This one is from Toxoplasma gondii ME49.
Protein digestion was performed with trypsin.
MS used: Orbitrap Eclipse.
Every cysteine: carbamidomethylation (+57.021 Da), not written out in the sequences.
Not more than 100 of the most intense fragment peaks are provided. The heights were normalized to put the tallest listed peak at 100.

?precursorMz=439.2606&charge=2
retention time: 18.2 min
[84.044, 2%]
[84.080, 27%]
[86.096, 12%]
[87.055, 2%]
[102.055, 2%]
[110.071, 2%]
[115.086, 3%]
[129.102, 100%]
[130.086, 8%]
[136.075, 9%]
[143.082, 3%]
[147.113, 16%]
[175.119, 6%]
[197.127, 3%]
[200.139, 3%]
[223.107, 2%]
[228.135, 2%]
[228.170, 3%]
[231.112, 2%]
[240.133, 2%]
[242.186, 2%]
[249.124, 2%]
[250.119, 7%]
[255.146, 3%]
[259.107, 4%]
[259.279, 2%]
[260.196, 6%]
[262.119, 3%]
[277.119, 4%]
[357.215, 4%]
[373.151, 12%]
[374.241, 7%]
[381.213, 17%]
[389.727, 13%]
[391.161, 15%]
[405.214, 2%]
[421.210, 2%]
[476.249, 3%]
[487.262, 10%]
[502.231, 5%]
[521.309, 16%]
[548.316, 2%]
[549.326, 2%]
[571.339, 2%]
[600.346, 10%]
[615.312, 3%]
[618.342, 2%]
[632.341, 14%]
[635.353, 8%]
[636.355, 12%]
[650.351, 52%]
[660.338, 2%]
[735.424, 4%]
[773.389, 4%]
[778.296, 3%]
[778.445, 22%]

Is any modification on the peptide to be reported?
Negative.

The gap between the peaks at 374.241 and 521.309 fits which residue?
gap=147.068; residue=phenylalanine (F); residue mass=147.068

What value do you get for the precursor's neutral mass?
M = (m/z − 1.00728) × 2 = 876.507 Da.

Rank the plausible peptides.
#1 VKEFNLK, probability 99%

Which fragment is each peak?
Imm-E-H2O 84.04, Imm-K-NH3 84.08, Imm-L/I 86.10, Imm-N 87.06, Imm-E 102.06, y1-H2O 129.10, y1-NH3 130.09, y1 147.11, int NL-CO 200.14, int NL 228.14, b2 228.17, y2-H2O 242.19, int EF-CO 249.12, int EF-H2O 259.11, y2 260.20, int FN 262.12, int EF 277.12, b3 357.22, int EFN-H2O 373.15, y3 374.24, y6-NH3++ 381.21, y6++ 389.73, int EFN 391.16, int KEF 405.21, b4-NH3 487.26, y4 521.31, y5-H2O 632.34, y5 650.35, y6 778.45